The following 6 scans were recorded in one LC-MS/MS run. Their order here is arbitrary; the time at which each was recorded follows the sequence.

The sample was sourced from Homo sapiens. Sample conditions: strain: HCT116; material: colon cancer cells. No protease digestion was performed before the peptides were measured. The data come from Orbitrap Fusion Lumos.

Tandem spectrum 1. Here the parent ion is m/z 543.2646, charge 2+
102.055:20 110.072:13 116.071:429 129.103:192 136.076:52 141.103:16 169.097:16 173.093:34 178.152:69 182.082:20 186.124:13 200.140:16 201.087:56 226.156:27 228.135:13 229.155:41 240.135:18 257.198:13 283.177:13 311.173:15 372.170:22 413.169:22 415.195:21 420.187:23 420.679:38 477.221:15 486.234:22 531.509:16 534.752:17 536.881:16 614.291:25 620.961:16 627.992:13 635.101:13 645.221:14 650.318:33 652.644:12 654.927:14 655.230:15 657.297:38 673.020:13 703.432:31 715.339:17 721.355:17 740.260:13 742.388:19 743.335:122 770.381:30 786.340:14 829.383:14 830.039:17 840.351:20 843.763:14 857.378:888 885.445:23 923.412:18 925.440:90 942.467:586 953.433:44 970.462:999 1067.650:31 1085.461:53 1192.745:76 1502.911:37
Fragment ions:
y_1: 116.071
y_2: 229.155
y_7: 885.445
b_2: 201.087
b_4: 486.234
b_5: 614.291
b_6: 743.335
b_6++: 372.170
b_7: 857.378
b_8: 970.462
b_7-NH3: 840.351
b_7-H2O++: 420.187
b_7-NH3++: 420.679
b_8-NH3: 953.433
b_8-NH3++: 477.221
a_2: 173.093
a_6: 715.339
a_7: 829.383
a_8: 942.467
precursor-NH3++: 534.752
int NL-CO: 200.140
int NL: 228.135
int EER: 415.195
imm E: 102.055
Likeliest peptide: AEERQENLP (0.99)
RT: 34.1 min

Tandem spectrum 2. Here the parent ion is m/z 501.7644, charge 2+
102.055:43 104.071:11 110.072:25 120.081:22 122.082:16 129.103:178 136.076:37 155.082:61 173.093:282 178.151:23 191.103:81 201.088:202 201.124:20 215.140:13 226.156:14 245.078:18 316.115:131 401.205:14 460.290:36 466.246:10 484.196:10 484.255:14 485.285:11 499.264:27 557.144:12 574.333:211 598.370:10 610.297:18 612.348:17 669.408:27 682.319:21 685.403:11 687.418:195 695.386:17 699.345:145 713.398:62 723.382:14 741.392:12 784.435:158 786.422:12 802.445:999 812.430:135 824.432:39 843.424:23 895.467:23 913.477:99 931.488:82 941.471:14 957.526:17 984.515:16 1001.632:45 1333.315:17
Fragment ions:
y_2: 191.103
y_4: 460.290
y_5: 574.333
y_6: 687.418
y_7: 802.445
y_8: 931.488
y_8++: 466.246
b_2: 201.088
b_3: 316.115
b_6: 699.345
b_7: 812.430
b_8: 913.477
y_6-H2O: 669.408
y_7-H2O: 784.435
b_6-NH3: 682.319
b_8-H2O: 895.467
a_2: 173.093
int LT: 215.140
int ED: 245.078
int NRLT: 485.285
int DLNR: 499.264
imm E: 102.055
Likeliest peptide: AEDLNRLTA (0.99)
RT: 44.0 min

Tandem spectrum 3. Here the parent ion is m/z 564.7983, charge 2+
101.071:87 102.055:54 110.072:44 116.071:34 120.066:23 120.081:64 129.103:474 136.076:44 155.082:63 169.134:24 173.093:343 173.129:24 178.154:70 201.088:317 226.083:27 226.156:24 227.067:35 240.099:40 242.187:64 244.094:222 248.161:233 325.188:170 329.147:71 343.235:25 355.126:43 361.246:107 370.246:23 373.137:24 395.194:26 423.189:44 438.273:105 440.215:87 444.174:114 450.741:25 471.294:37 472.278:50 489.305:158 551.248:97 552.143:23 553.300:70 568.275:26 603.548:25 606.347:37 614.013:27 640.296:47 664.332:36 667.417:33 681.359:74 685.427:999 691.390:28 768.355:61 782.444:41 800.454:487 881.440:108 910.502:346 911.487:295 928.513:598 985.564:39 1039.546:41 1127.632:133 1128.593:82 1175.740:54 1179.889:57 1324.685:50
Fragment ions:
y_1: 120.066
y_2: 248.161
y_3: 361.246
y_4: 489.305
y_6: 685.427
y_7: 800.454
y_8: 928.513
b_2: 201.088
b_3: 329.147
b_4: 444.174
b_6: 640.296
b_7: 768.355
b_8: 881.440
y_1-H2O: 102.055
y_3-H2O: 343.235
y_4-H2O: 471.294
y_4-NH3: 472.278
y_6-H2O: 667.417
y_7-H2O: 782.444
y_8-H2O: 910.502
y_8-NH3: 911.487
y_9-H2O: 1039.546
a_2: 173.093
precursor: 1128.593
int LK: 242.187
int QD: 244.094
int PVQ: 325.188
int EQD-H2O: 355.126
int QLK: 370.246
int EQD: 373.137
int PVQL: 438.273
int QDPV: 440.215
imm Q: 101.071
Likeliest peptide: AEQDPVQLKT (0.99)
RT: 42.2 min

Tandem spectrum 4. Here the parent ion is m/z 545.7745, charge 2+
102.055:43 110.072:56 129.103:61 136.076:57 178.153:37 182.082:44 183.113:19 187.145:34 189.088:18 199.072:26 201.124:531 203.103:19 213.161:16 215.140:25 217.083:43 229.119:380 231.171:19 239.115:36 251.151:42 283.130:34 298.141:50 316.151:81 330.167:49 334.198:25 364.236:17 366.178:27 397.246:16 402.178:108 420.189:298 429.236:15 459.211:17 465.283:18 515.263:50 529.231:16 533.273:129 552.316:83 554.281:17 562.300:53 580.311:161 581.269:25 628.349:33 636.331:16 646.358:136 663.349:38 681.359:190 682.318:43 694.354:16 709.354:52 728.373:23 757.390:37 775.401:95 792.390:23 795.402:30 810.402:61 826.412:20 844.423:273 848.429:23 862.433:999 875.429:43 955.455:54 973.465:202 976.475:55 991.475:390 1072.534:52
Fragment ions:
y_1: 182.082
y_2: 283.130
y_3: 420.189
y_4: 533.273
y_5: 646.358
y_6: 775.401
y_7: 862.433
y_8: 991.475
b_2: 229.119
b_3: 316.151
y_3-H2O: 402.178
y_4-H2O: 515.263
y_5-H2O: 628.349
y_6-H2O: 757.390
y_7-H2O: 844.423
y_8-H2O: 973.465
b_3-H2O: 298.141
a_2: 201.124
int ES-CO: 189.088
int ES-H2O: 199.072
int ES: 217.083
int HT: 239.115
int LH: 251.151
int SEL: 330.167
int LLH: 364.236
int ESEL: 459.211
int LLHT: 465.283
imm E: 102.055
imm H: 110.072
imm Y: 136.076
Likeliest peptide: VESELLHTY (0.99)
RT: 53.0 min

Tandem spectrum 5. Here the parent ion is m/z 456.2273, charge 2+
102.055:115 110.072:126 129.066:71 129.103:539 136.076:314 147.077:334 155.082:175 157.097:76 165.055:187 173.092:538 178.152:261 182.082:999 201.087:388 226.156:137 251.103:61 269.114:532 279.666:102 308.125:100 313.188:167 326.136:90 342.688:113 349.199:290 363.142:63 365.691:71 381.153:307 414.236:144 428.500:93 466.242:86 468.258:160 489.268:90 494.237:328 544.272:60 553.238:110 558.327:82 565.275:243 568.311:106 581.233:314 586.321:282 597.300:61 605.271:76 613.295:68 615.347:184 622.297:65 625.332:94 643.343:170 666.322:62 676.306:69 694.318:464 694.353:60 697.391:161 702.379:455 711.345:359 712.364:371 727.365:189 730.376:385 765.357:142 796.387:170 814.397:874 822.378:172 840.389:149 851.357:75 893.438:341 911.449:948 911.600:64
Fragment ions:
y_1: 182.082
y_2: 269.114
y_3: 326.136
y_7: 727.365
y_8: 814.397
b_3: 313.188
b_6: 586.321
b_7: 643.343
b_8: 730.376
b_8++: 365.691
y_2-H2O: 251.103
y_3-H2O: 308.125
y_8-H2O: 796.387
b_6-H2O: 568.311
b_7-H2O: 625.332
b_8-H2O: 712.364
a_2: 157.097
a_6: 558.327
a_7: 615.347
a_8: 702.379
precursor: 911.449
imm Y: 136.076
Likeliest peptide: PSKSSVGSY (0.99)
RT: 28.8 min

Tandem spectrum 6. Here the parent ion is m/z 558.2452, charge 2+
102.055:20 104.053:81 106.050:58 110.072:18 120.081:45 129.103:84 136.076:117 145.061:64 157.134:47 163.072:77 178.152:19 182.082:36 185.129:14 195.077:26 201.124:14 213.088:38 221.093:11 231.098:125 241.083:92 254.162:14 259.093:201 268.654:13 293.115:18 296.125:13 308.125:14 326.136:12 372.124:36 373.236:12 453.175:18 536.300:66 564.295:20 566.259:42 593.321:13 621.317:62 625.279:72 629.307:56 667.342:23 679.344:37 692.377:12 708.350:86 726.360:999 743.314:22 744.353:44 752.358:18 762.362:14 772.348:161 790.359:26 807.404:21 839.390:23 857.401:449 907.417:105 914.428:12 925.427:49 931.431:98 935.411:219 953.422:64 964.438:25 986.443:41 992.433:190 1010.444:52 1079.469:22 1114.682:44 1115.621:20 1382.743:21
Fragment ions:
y_1: 106.050
y_2: 163.072
y_3: 326.136
y_5: 629.307
y_6: 726.360
y_7: 857.401
y_8: 986.443
b_2: 259.093
b_6: 790.359
b_7: 953.422
b_8: 1010.444
y_2-H2O: 145.061
y_3-H2O: 308.125
y_6-H2O: 708.350
y_7-H2O: 839.390
b_2-H2O: 241.083
b_3-H2O: 372.124
b_5-H2O: 625.279
b_6-H2O: 772.348
b_7-H2O: 935.411
b_8-H2O: 992.433
a_1: 102.055
a_2: 231.098
a_6: 762.362
a_7: 925.427
int YG: 221.093
int PR: 254.162
int PRFY: 564.295
int PRFYG: 621.317
imm M: 104.053
imm F: 120.081
imm Y: 136.076
Likeliest peptide: EEMPRFYGS (0.99)
RT: 55.1 min